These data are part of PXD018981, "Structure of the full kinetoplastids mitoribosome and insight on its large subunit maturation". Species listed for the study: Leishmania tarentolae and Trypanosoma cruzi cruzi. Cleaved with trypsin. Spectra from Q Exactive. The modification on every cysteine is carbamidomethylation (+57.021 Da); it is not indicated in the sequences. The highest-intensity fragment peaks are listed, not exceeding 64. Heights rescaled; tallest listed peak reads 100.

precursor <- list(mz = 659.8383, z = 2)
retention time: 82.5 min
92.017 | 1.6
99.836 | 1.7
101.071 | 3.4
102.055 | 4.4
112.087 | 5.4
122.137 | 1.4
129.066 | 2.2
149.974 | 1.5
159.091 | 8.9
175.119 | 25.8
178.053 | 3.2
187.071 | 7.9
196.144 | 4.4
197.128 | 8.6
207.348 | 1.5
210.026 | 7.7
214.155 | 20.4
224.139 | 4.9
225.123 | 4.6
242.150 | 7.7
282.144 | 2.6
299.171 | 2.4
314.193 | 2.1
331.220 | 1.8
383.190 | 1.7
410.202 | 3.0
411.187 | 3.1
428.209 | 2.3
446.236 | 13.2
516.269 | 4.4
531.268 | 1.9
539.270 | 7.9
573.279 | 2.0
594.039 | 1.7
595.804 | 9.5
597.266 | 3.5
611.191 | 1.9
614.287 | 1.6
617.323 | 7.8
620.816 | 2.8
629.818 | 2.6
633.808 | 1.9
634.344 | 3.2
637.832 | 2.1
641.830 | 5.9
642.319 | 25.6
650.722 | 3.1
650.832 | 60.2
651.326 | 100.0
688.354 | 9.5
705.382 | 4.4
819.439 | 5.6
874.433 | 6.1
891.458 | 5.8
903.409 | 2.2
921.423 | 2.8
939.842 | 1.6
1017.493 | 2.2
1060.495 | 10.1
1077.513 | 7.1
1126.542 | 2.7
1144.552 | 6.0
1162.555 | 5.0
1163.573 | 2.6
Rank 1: QLGEWATAMRR
Est. probability: 0.99
Other possibilities: none in contention
Elemental formula: C56H91N19O16S
Theoretical neutral mass: 1317.6612 Da
Precursor error: +0.7 ppm
Intensity explained: 77%
Bond coverage: 8 of 10
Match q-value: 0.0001
Precursor neutral mass: 1317.662 Da
Matched peaks:
| m/z | ion |
|---|---|
| 101.071 | a1 |
| 102.055 | imm E |
| 112.087 | imm R-17 |
| 159.091 | imm W |
| 175.119 | y1 |
| 187.071 | int(GE) |
| 214.155 | a2 |
| 224.139 | b2-18 |
| 225.123 | b2-17 |
| 242.150 | b2 |
| 282.144 | b3-17 |
| 299.171 | b3 |
| 314.193 | y2-17 |
| 331.220 | y2 |
| 410.202 | b4-18 |
| 411.187 | b4-17 |
| 428.209 | b4 |
| 446.236 | y7^2 |
| 516.269 | y4-17 |
| 539.270 | y9^2 |
| 595.804 | y10^2 |
| 597.266 | b5-17 |
| 614.287 | b5 |
| 617.323 | y5-17 |
| 634.344 | y5 |
| 650.832 | parent-18^2 |
| 651.326 | parent-17^2 |
| 688.354 | y6-17 |
| 705.382 | y6 |
| 874.433 | y7-17 |
| 891.458 | y7 |
| 1060.495 | y9-17 |
| 1077.513 | y9 |
| 1126.542 | b10-18 |
| 1144.552 | b10 |